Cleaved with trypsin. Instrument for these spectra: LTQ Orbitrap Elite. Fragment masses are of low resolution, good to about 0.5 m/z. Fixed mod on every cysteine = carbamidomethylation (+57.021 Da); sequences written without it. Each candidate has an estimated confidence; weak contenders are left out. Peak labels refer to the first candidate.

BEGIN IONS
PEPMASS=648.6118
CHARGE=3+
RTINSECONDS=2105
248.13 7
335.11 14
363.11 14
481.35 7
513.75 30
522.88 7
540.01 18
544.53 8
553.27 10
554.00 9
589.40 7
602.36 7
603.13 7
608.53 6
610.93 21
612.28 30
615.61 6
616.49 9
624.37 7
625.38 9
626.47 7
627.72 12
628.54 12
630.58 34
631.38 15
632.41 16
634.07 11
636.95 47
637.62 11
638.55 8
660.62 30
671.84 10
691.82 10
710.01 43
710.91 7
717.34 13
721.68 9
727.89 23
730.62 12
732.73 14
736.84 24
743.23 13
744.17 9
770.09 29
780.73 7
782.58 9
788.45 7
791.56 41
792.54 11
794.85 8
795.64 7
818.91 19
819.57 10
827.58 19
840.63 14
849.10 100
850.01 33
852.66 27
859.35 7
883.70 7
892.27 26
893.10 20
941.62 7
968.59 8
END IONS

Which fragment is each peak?
248.13	b2
335.11	a3
363.11	b3
553.27	y9^2
610.93	y10^2
624.37	y5
625.38	b5
660.62	y11^2 or b11^2
710.01	y12^2
791.56	y13^2
827.58	b13^2
849.10	y14^2
892.27	y15^2
968.59	y8

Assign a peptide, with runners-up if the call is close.
  CSDYVVDHSQEFWSGK | almost certain